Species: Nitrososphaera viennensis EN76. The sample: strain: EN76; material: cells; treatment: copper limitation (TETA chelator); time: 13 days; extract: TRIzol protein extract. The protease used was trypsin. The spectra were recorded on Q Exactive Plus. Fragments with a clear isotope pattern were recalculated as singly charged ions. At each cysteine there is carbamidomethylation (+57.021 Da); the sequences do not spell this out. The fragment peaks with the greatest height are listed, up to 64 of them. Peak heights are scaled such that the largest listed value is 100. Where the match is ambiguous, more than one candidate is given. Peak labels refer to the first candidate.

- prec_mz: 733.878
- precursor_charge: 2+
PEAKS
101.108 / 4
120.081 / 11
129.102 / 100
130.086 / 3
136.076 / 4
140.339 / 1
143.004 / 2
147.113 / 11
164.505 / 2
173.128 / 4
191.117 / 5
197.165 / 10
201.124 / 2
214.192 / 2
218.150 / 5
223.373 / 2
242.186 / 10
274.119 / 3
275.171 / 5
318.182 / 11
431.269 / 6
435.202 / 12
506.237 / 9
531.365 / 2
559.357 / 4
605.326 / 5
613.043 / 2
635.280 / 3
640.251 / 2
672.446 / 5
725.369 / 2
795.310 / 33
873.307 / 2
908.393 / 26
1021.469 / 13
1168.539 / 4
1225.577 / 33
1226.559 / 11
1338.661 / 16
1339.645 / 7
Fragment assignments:
  101.108 a1
  120.081 immonium F
  129.102 y1-H2O
  130.086 y1-NH3
  147.113 y1
  201.124 y2-NH3
  214.192 a2
  218.150 y2
  242.186 b2
  274.119 internal IC
  275.171 y3
  318.182 internal LGF
  435.202 y4
  506.237 y5
  531.365 a5
  559.357 b5
  635.280 y6
  672.446 b6
  725.369 p-NH3++
  795.310 y7
  908.393 y8
  1021.469 y9
  1168.539 y10
  1225.577 y11
  1338.661 y12
Assignment: KLGFLICEACGAK
Estimated probability: 99%
Chemical formula: C64H107N17O18S2
Monoisotopic mass: 1465.7421 Da
Share of listed intensity explained: 84%
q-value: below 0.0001
Organism: Nitrososphaera viennensis
Neutral mass: 1465.741 Da
Order not shown by the fragments: none